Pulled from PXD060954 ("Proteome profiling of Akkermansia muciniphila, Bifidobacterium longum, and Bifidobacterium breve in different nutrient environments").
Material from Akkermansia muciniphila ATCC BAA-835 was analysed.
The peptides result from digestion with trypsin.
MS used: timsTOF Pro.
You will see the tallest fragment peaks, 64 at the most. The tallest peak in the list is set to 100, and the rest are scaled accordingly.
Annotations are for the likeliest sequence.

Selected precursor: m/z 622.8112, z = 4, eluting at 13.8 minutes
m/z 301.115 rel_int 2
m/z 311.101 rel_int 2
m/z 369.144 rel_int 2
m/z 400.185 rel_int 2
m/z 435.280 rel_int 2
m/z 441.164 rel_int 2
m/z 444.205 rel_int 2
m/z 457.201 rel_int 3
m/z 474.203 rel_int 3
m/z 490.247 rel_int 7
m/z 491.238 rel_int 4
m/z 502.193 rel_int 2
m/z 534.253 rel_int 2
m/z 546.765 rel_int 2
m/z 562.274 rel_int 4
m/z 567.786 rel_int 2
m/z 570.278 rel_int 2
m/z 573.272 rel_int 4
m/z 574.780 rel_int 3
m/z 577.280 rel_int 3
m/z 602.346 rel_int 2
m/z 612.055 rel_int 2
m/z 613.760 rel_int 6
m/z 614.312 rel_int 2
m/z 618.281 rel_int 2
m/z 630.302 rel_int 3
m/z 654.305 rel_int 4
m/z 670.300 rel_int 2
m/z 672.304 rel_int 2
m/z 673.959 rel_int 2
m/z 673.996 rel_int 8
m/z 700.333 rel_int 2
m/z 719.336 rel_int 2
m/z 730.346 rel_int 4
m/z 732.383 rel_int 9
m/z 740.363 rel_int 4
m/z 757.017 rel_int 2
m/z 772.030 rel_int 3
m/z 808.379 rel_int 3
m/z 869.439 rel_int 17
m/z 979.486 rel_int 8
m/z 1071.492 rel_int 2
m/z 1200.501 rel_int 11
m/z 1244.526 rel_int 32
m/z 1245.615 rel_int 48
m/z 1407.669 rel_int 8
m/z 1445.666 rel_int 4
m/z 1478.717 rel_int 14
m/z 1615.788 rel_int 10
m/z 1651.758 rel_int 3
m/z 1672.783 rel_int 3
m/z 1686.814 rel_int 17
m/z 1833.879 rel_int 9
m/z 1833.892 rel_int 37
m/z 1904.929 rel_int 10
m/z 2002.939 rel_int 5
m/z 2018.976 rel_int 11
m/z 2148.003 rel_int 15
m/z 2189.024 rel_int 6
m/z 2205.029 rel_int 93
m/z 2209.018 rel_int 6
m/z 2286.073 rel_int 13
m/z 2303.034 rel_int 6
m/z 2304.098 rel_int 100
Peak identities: 562.274 y4, 732.383 y6, 869.439 y7, 567.786 y9(2+), 1478.717 y13, 1615.788 y14, 1686.814 y15, 1833.892 y16, 1904.929 y17, 2018.976 y18, 2148.003 y19, 2205.029 y20, 2304.098 y21, 772.030 b22(3+), 2286.073 y21-H2O, 301.115 int(GEN)
Shortlist: {"AIVGENAFAHSSGIHQHGILNC[+57.0215]R": "99%"}
Molecular formula: C106H166N36O32S
Precursor error: -1.3 ppm
Share of listed intensity explained: 59%
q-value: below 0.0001